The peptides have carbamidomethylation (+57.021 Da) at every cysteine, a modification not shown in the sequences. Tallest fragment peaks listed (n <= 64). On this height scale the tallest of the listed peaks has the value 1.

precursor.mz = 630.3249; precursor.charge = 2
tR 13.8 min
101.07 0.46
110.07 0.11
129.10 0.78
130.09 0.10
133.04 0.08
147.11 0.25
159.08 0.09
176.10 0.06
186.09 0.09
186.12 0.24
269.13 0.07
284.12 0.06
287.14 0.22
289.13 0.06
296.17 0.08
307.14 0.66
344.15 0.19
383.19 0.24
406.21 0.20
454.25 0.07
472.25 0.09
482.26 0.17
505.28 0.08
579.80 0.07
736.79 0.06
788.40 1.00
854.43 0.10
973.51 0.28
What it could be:
#1 TGQGKPGEVVCK: almost certain, 99%
PTMs: only the fixed ones | Calculated monoisotopic mass: 1258.6340 Da | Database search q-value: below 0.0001 | Protein match: UspA domain-containing protein (DPMN_118415, A0A9D4JLN6) | Measured neutral mass: 1258.635 Da | Stretches of unproven order: P6-E8
Marked peaks: 101.07 (imm(Q)) | 129.10 (y1-H2O) | 130.09 (y1-NH3) | 133.04 (imm(C(cam))) | 147.11 (y1) | 159.08 (b2) | 186.09 (internal GQ) | 186.12 (internal GK) | 269.13 (b3-H2O) | 284.12 (internal PGE) | 287.14 (b3) | 289.13 (y2-H2O) | 307.14 (y2) | 344.15 (b4) | 383.19 (internal PGEV) | 406.21 (y3) | 472.25 (b5) | 482.26 (internal PGEVV) | 505.28 (y4) | 579.80 (y11^2) | 788.40 (y7) | 854.43 (b9) | 973.51 (y9)

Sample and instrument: Sample: Dreissena polymorpha. Digested with trypsin. Instrument used: Q Exactive.